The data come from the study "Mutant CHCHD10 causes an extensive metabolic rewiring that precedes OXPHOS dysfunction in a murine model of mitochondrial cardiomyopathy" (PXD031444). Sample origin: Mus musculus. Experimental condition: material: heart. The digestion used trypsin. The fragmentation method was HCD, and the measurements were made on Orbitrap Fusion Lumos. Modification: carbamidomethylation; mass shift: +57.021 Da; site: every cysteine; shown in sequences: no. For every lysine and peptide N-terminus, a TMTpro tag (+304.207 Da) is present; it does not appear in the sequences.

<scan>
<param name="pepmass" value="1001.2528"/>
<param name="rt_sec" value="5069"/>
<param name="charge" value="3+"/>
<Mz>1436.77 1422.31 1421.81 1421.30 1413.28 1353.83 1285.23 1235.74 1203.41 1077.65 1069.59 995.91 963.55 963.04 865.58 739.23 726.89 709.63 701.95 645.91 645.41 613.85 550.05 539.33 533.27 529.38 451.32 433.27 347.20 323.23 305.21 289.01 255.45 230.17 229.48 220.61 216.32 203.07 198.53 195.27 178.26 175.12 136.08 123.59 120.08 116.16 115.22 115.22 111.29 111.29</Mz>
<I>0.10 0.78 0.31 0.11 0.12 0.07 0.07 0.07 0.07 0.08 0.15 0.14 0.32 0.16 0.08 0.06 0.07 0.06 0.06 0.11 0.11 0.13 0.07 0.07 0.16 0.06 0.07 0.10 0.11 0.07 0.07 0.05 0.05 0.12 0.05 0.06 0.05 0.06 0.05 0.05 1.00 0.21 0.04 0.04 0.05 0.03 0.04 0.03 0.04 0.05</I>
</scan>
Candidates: {"QKPDIVLFPEPVRVLEGETAR": "99%"}
Mods: only the fixed ones
Theoretical neutral mass: 3000.7257 Da
Share of listed intensity explained: 32%
Protein match: Titin (Ttn, A2ASS6)
Protein positions: 1845-1865
Species: Mus musculus
Observed mass: 3000.737 Da
Residues the ladder does not order: P3-D4, I5-V6, P9-E10, P11-E16, G17-E18, T19-A20
Labelled peaks:
175.12,y1
347.20,y3
533.27,y5
613.85,y11^2
726.89,y13^2
963.04,y17^2
1285.23,y20^2
433.27,b1
865.58,b2
1077.65,b4
539.33,b4^2
645.41,b6^2
701.95,b7^2
120.08,F immonium
305.21,cleaved tag
645.91,b6^2 13C
963.55,y17^2 13C